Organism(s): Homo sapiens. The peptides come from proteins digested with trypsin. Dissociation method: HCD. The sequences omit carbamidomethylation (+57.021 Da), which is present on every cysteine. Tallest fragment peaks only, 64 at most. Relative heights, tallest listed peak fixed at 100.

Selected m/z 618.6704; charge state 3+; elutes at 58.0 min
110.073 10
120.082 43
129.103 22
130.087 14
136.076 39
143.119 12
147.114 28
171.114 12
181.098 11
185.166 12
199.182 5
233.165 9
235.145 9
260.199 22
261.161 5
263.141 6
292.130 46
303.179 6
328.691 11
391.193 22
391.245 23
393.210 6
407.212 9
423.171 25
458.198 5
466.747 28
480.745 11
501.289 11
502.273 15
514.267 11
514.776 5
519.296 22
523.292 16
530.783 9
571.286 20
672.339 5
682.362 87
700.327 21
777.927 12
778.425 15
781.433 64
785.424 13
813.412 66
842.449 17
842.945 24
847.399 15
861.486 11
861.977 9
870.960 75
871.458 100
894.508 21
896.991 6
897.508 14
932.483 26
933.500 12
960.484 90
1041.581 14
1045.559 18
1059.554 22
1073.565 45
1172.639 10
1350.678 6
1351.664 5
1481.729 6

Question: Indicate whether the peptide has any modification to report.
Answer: Yes, report deamidation on Q7.

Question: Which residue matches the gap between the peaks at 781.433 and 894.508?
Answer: Delta = 113.075; match: leucine or isoleucine (L/I) (residue mass 113.084).

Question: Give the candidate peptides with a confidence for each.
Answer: LGEDRIQ[Deamidated]FLVYQMLK - very high

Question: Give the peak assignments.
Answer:
m/z 120.082: F immonium
m/z 129.103: y1-H2O
m/z 130.087: y1-NH3
m/z 136.076: Y immonium
m/z 143.119: a2
m/z 147.114: y1
m/z 171.114: b2
m/z 233.165: internal-FL-CO
m/z 235.145: internal-VY-CO
m/z 260.199: y2
m/z 261.161: internal-FL
m/z 263.141: internal-VY
m/z 292.130: internal-YQ
m/z 391.245: y3
m/z 407.212: b7(2+)
m/z 423.171: internal-YQM
m/z 458.198: internal-GEDR
m/z 480.745: b8(2+)
m/z 501.289: y4-H2O
m/z 502.273: y4-NH3
m/z 514.267: internal-EDRI
m/z 519.296: y4
m/z 523.292: internal-FLVY
m/z 571.286: b5
m/z 682.362: y5
m/z 777.927: y12(2+)
m/z 778.425: y12(2+) isotope
m/z 781.433: y6
m/z 785.424: a7
m/z 813.412: b7
m/z 842.449: y13(2+)
m/z 842.945: y13(2+) isotope
m/z 870.960: y14(2+)
m/z 871.458: y14(2+) isotope
m/z 894.508: y7
m/z 932.483: a8
m/z 960.484: b8
m/z 1041.581: y8
m/z 1073.565: b9
m/z 1172.639: b10

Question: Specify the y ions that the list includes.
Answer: y1, y2, y3, y4, y5, y6, y7, y8, y12, y13 and y14.

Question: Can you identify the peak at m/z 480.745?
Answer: Assignment for m/z 480.745: b8(2+), i.e. the first 8 residues (LGEDRIQF), charge 2+.

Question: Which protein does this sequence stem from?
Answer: Mitogen-activated protein kinase 12 (MAPK12, P53778), residues 125 to 139.